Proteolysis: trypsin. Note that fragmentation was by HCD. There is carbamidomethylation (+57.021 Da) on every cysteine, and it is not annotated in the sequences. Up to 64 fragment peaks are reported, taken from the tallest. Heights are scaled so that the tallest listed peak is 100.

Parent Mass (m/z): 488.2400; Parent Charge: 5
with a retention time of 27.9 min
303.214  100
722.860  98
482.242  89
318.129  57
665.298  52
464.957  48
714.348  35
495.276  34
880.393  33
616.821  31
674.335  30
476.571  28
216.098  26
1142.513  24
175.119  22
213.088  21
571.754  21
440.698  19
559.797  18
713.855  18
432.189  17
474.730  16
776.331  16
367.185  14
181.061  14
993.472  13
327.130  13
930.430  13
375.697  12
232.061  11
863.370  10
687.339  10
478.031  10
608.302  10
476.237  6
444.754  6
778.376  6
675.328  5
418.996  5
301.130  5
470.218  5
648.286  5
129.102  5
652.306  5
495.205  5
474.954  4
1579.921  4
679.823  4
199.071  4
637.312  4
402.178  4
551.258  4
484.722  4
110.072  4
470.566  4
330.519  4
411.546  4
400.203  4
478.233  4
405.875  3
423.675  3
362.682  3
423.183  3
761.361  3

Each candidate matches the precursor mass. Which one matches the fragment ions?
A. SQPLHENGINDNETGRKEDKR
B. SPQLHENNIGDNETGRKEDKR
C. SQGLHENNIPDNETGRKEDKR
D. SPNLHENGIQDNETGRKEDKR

The answer is C, SQGLHENNIPDNETGRKEDKR. Series b and y, matched ions: 10 for A, 9 for B, 16 for C and 9 for D.

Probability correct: 0.99
Annotated peaks: 303.214 is y2; 722.860 is y12^2; 482.242 is y12^3; 714.348 is y12-NH3^2; 495.276 is y8^2; 880.393 is b8; 616.821 is y10^2; 674.335 is y11^2; 216.098 is b2; 175.119 is y1; 213.088 is internal PD; 440.698 is b8^2; 559.797 is y9^2; 713.855 is y12-H2O^2; 432.189 is b8-NH3^2; 993.472 is b9; 327.130 is internal PDN; 863.370 is b8-NH3; 608.302 is y10-NH3^2; 444.754 is y7^2; 652.306 is b6; 199.071 is b2-NH3; 110.072 is imm H; 330.519 is y8^3; 411.546 is y10^3